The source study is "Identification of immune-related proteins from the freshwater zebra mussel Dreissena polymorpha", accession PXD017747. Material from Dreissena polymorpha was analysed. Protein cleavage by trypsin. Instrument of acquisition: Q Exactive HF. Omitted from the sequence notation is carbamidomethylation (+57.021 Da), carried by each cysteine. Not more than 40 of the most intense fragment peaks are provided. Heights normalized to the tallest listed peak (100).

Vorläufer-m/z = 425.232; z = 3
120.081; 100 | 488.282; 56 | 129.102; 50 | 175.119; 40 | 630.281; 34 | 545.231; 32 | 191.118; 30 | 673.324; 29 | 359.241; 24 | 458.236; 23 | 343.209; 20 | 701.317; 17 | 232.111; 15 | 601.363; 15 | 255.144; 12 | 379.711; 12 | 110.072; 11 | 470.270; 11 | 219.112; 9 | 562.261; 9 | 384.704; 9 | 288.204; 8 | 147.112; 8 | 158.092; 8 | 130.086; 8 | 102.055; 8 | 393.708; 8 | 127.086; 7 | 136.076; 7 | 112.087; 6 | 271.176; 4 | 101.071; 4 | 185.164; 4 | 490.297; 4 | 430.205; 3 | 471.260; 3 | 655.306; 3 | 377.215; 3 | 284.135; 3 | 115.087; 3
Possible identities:
1. GSREDKIEALR | 0.99
Chemical formula: C52H92N18O19; Matched intensity: 45%; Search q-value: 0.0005; From protein: ELMO domain-containing protein (DPMN_175949, A0A9D4E635); Location: 88-98; Order not shown by the fragments: G1-S2, R3-E4
Labelled peaks: y1 at 175.119, y2 at 288.204, y3 at 359.241, y4 at 488.282, y5 at 601.363, y9 3+ at 377.215, b4 at 430.205, b5 at 545.231, b6 at 673.324, b7 2+ at 393.708, b8 2+ at 458.236, y1-NH3 at 158.092, y2-NH3 at 271.176, y4-H2O at 470.270, y4-NH3 at 471.260, b3-NH3 at 284.135, b6-H2O at 655.306, b7-H2O 2+ at 384.704, imm E at 102.055, imm R-NH3 at 112.087